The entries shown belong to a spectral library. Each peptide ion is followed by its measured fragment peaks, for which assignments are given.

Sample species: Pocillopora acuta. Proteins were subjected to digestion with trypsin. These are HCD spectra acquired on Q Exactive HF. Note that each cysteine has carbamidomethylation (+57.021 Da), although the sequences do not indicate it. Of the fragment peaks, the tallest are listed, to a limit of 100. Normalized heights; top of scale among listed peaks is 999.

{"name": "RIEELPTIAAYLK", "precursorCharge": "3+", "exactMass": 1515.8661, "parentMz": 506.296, "mz": [110.07, 116.07, 120.08, 129.10, 130.09, 136.08, 147.11, 155.08, 159.11, 163.11, 171.11, 173.09, 175.12, 181.10, 183.11, 185.16, 187.11, 187.14, 197.13, 199.11, 199.18, 201.09, 201.12, 207.11, 213.16, 215.14, 219.15, 223.11, 228.13, 230.11, 233.16, 235.11, 243.13, 244.17, 247.11, 249.16, 258.15, 260.20, 261.16, 263.10, 266.19, 277.15, 288.20, 294.18, 304.11, 306.14, 322.14, 348.16, 361.20, 367.20, 376.23, 399.24, 401.29, 413.18, 419.23, 423.26, 433.17, 438.76, 453.77, 454.27, 475.29, 494.30, 500.28, 503.29, 520.29, 528.28, 530.27, 532.32, 548.36, 550.25, 558.33, 565.34, 613.37, 617.32, 620.82, 622.32, 634.33, 635.33, 641.36, 657.39, 678.42, 679.31, 696.42, 697.32, 721.39, 747.41, 748.41, 779.47, 789.45, 793.44, 795.44, 796.41, 809.47, 810.47, 821.45, 839.46, 858.50, 876.52, 877.51, 967.51], "intensity": [118, 226, 528, 276, 139, 600, 228, 43, 77, 47, 102, 166, 202, 60, 58, 64, 94, 97, 48, 82, 65, 158, 63, 58, 43, 101, 49, 57, 42, 49, 62, 390, 41, 56, 51, 145, 57, 105, 51, 181, 47, 50, 73, 51, 93, 102, 42, 49, 47, 77, 87, 148, 56, 51, 57, 87, 56, 144, 117, 68, 86, 122, 202, 83, 226, 999, 67, 204, 103, 40, 88, 287, 207, 50, 45, 185, 179, 241, 718, 125, 180, 53, 76, 54, 195, 98, 170, 161, 184, 40, 56, 55, 99, 158, 165, 106, 98, 124, 45, 52], "ion": ["", "", "", "y1-H2O", "y1-NH3", "Imm-Y", "y1", "", "", "", "", "", "", "", "", "", "", "", "", "", "", "", "", "", "", "", "", "", "", "", "", "", "", "", "", "", "", "y2", "", "", "", "", "", "", "", "internal AAY", "", "", "b6-NH3++", "", "", "b3", "", "", "internal IAAY", "y3", "", "y8++", "", "", "", "y4", "a4", "b9-H2O++", "", "b4", "", "", "", "", "", "y5", "a5", "", "", "", "", "", "b5", "", "y6", "", "", "", "b6-NH3", "", "", "y7", "", "", "", "", "", "", "b7-H2O", "b7", "y8-H2O", "y8", "", ""]}
Estimated confidence: very high, 99%